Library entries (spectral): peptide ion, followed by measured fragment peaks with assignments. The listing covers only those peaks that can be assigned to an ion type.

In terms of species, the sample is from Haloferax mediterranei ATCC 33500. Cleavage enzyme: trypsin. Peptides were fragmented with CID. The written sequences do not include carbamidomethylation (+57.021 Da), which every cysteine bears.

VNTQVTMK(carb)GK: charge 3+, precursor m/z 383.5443
72.0802  100 <imm V>
74.0591  22 <y1²⁺>
84.0444  20 <imm Q-NH3>
84.0804  14 <imm K-NH3>
104.0518  20 <imm M>
129.1007  10 <y1-H2O>
186.1211  13 <a2>
197.0900  7 <b2-NH3>
204.1319  12 <y2>
228.1303  8 <int(QV)>
233.0934  8 <int(TM)>
297.1512  8 <b3-H2O>
304.1648  8 <y5²⁺>
315.1626  13 <b3>
358.2082  13 <y3-NH3>
375.2308  9 <y3>
377.5404  11 <parent-H2O³⁺>
426.1990  8 <b4-NH3>
443.2212  11 <b4>
506.2747  26 <y4>
607.3209  29 <y5>
Match probability: 90%